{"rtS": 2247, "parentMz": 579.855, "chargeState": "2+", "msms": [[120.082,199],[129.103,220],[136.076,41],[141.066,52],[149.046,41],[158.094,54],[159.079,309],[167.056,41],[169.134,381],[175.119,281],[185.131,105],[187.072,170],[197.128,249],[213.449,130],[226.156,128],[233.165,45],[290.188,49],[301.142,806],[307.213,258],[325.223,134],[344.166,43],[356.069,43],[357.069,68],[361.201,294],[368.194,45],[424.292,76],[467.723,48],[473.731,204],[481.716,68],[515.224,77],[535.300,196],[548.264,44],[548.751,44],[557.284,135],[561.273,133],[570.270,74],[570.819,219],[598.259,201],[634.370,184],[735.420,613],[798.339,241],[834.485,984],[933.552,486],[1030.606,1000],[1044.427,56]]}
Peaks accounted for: imm F 120.082; y1-NH3 158.094; PV-CO internal 169.134; y1 175.119; PV internal 197.128; b2 226.156; b3-H2O 307.213; b3 325.223; b4 424.292; y4 535.300; y5 634.370; y6 735.420; y7 834.485; y8 933.552; y9 1030.606
Candidate: KPVVTVFVNR
Confidence in the match: secure, 99%
Next best: none close
PTMs: none
Monoisotopic mass: 1157.6921 Da
Cleavages seen: 7 of 9
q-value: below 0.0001
Protein's organism: Brucella abortus
Measured neutral mass: 1157.695 Da
Residues whose order the peaks leave open: F7-N9

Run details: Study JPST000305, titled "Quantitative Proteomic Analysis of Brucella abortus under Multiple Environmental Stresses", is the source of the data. Organism: Brucella abortus. Recorded for this sample: strain: 104-M; material: cells. Digest: trypsin. For these measurements the instrument was Q Exactive.